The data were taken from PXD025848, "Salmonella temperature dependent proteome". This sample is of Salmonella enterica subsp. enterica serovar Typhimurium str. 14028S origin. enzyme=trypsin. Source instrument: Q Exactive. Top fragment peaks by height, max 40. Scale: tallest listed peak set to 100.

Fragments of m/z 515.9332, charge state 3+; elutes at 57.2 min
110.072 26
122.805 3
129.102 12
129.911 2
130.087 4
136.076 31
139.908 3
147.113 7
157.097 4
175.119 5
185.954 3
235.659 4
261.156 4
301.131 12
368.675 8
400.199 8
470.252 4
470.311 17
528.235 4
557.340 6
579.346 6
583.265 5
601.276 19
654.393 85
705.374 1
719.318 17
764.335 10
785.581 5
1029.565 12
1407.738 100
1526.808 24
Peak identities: y1 at 175.119, y4 at 470.311, y4²⁺ at 235.659, y5 at 557.340, y6 at 654.393, b2 at 301.131, b3 at 400.199, b5 at 601.276, b6 at 764.335, b5-H2O at 583.265, H immonium at 110.072, Y immonium at 136.076
Interpretation: YHVSNYQPSPVVR
How sure: almost certain, 99%
PTMs: none
Formula: C70H104N20O20
Monoisotopic mass: 1544.7736 Da
Precursor mass error: +2.7 ppm
Cleavages seen: 8 of 12
Residues whose order the peaks leave open: Y1-H2, S4-N5, P10-V12